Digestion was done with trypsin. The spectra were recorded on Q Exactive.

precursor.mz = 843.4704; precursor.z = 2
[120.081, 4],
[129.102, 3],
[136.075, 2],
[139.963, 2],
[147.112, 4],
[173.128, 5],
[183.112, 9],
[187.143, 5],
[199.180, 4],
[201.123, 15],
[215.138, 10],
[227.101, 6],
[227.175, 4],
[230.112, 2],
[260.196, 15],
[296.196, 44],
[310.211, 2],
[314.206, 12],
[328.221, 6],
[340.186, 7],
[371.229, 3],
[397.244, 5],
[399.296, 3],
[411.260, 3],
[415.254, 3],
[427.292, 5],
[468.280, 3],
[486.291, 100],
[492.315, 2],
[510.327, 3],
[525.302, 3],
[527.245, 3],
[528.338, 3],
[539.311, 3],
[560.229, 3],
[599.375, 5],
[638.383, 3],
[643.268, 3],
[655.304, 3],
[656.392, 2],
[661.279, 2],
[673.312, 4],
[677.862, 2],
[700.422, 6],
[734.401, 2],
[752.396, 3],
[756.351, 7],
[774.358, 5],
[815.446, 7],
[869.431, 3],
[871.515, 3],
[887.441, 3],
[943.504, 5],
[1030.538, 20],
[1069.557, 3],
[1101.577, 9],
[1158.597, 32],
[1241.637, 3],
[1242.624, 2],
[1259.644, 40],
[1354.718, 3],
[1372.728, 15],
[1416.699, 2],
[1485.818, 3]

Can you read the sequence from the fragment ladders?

A precursor at m/z 843.4704 with charge 2+ means a neutral mass of 1684.926 Da.

y ions in order from the C-terminus, measured from water plus a proton (19.018):
y1 147.112: +128.094 = K
y2 260.196: +113.084 = L/I
y4 486.291: +226.095 = a gap consistent with E + P
y5 599.375: +113.084 = L/I
y6 700.422: +101.047 = T
y7 815.446: +115.024 = D
y8 943.504: +128.058 = Q
y9 1030.538: +87.034 = S
y10 1101.577: +71.039 = A
y11 1158.597: +57.020 = G
y12 1259.644: +101.047 = T
y13 1372.728: +113.084 = L/I
y14 1485.818: +113.090 = L/I
How far from the last y ion to MH+? 200.12 = a gap consistent with L/I + S, or T + V

We read the b series from the N-terminus, starting from a proton (1.007):
b2 201.123: +200.116 = a gap consistent with L/I + S, or T + V
b3 314.206: +113.083 = L/I
b4 427.292: +113.086 = L/I
b5 528.338: +101.046 = T
b(n) 656.392: +128.054 = a gap consistent with Q, or A + G

Together the steps give <gap 200.116>LLTGASQDTL<gap 226.095>LK, with each open stretch written as its mass. I and L are not distinguished.

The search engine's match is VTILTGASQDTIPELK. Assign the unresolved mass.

- VT: calculated 200.116, observed 200.116
- PE: calculated 226.095, observed 226.095
The whole peptide comes to 1684.925 Da, against 1684.926 measured.

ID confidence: confident, 99%
Fragment assignments:
147.112  y1 +K
260.196  y2 +L
486.291  y4 +PE
599.375  y5 +I
700.422  y6 +T
815.446  y7 +D
943.504  y8 +Q
1030.538  y9 +S
1101.577  y10 +A
1158.597  y11 +G
1259.644  y12 +T
1372.728  y13 +L
1485.818  y14 +I
201.123  b2 +VT
314.206  b3 +I
427.292  b4 +L
528.338  b5 +T
656.392  b7 +GA
129.102  y1-H2O
371.229  y3-H2O
468.280  y4-H2O
1241.637  y12-H2O
1242.624  y12-NH3
1354.718  y13-H2O
677.862  y13-H2O^2
734.401  y14-H2O^2
183.112  b2-H2O
296.196  b3-H2O
510.327  b5-H2O
638.383  b7-H2O
1069.557  b11-H2O
173.128  a2
399.296  a4
187.143  int. TI-CO
199.180  int. IL-CO
215.138  int. TI
227.101  int. PE
227.175  int. IL
230.112  int. TGA
310.211  int. TIL-H2O
328.221  int. TIL
340.186  int. IPE